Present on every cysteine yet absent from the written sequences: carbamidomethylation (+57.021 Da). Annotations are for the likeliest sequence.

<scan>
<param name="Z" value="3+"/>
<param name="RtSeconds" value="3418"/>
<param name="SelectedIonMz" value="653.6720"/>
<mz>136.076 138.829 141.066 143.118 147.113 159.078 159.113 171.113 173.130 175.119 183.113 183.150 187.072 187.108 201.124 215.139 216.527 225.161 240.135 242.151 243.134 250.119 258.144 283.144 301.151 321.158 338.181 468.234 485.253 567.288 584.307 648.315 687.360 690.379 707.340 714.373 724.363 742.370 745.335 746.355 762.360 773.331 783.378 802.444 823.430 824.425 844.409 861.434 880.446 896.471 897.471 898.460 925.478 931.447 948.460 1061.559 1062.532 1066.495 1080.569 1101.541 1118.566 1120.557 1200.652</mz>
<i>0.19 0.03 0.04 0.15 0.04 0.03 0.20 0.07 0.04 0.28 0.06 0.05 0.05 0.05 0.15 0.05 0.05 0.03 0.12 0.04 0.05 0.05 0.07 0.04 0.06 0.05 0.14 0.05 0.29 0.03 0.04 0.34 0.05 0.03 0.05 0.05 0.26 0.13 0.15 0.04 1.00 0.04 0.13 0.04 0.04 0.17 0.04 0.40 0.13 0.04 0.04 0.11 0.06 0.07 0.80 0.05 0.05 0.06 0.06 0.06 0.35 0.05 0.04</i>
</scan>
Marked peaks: 175.119 = y1, 338.181 = y2, 485.253 = y3, 648.315 = y4, 762.360 = y5, 861.434 = y6, 948.460 = y7, 1061.559 = y8, 1118.566 = y9, 584.307 = b6, 742.370 = b8, 898.460 = b10, 321.158 = y2-NH3, 745.335 = y5-NH3, 844.409 = y6-NH3, 931.447 = y7-NH3, 1101.541 = y9-NH3, 567.288 = b6-NH3, 724.363 = b8-H2O, 823.430 = b9-H2O, 824.425 = b9-NH3, 880.446 = b10-H2O, 1080.569 = b12-H2O, 141.066 = int(GT-H2O), 143.118 = int(GL-CO), 159.078 = int(GT), 159.113 = int(SV-CO), 171.113 = int(GL), 173.130 = int(TV-CO), 183.113 = int(TV-H2O), 187.108 = int(SV), 201.124 = int(TV), 215.139 = int(LE-CO), 240.135 = int(GTV-H2O), 243.134 = int(LE), 258.144 = int(GTV), 283.144 = int(SVN-H2O), 301.151 = int(SVN), 136.076 = imm Y
Candidates, best first:
* VGLENAGTVGLSVNYFYR, 99%
Modifications: none
Calculated monoisotopic mass: 1957.9898 Da
Precursor mass error: +2.2 ppm
Share of listed intensity explained: 85%
Bond coverage: 11 of 17
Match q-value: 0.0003
Precursor neutral mass: 1957.994 Da

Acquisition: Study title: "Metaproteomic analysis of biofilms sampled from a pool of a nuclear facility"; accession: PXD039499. Biofilms were scraped from the walls of a nuclear facility storage pool at four locations. Each sample was analysed once by metaproteomics to identify taxa and compare the functions of the two main genera. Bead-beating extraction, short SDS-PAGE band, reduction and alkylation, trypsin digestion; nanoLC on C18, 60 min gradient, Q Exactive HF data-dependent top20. Conditions of this sample: organism: biofilm bacterial community (Sphingomonas, Caulobacter, Acidovorax); material: biofilm scraped from pool wall; setting: storage pool for radioactive materials in a nuclear facility. Proteolysis was carried out with trypsin. The data come from Q Exactive HF.